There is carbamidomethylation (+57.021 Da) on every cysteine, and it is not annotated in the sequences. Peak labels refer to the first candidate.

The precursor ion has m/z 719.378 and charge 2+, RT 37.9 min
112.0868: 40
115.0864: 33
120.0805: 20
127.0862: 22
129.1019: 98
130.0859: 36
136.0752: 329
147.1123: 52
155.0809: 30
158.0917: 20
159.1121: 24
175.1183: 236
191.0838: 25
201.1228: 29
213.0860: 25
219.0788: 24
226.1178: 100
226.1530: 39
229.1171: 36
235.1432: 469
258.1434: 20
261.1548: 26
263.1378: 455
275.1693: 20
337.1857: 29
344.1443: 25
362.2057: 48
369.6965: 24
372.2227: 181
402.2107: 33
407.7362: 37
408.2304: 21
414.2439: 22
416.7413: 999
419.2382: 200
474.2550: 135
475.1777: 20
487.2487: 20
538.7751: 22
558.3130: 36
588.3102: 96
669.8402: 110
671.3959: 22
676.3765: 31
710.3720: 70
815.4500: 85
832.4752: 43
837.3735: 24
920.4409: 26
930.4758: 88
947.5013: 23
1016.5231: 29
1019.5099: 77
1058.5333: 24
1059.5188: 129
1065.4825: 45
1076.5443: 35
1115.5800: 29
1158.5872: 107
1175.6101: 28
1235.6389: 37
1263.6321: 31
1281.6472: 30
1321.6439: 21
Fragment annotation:
| m/z | ion |
|---|---|
| 175.1183 | y1 |
| 419.2382 | y3 |
| 832.4752 | y7 |
| 416.7413 | y7(2+) |
| 947.5013 | y8 |
| 474.2550 | y8(2+) |
| 1076.5443 | y9 |
| 538.7751 | y9(2+) |
| 1175.6101 | y10 |
| 588.3102 | y10(2+) |
| 669.8402 | y11(2+) |
| 263.1378 | b2 |
| 362.2057 | b3 |
| 1019.5099 | b9 |
| 1263.6321 | b11 |
| 158.0917 | y1-NH3 |
| 402.2107 | y3-NH3 |
| 558.3130 | y4-NH3 |
| 671.3959 | y5-NH3 |
| 815.4500 | y7-NH3 |
| 407.7362 | y7-H2O(2+) |
| 408.2304 | y7-NH3(2+) |
| 930.4758 | y8-NH3 |
| 1058.5333 | y9-H2O |
| 1059.5188 | y9-NH3 |
| 1158.5872 | y10-NH3 |
| 1321.6439 | y11-NH3 |
| 235.1432 | a2 |
| 1235.6389 | a11 |
| 710.3720 | prec-H2O(2+) |
| 201.1228 | internal SL |
| 229.1171 | internal VE |
| 258.1434 | internal GSL |
| 344.1443 | internal VED |
| 414.2439 | internal GSLR |
| 112.0868 | imm. R-NH3 |
| 120.0805 | imm. F |
| 136.0752 | imm. Y |
Assignment: VYVEDGSLRPFR (99%)
Modifications: none | Chemical formula: C65H100N18O19 | Matched intensity: 80% | Cleavages seen: 7 of 11 | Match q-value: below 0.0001 | Observed mass: 1436.741 Da | Order not fixed by the main ion series: G6-R9, P10-F11

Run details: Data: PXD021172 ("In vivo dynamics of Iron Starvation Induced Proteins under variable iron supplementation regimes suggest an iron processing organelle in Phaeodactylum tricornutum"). Sample source (organism): Phaeodactylum tricornutum. Recorded for this sample: material: cells. The digest was prepared with trypsin. The mass spectrometer was Q Exactive Plus.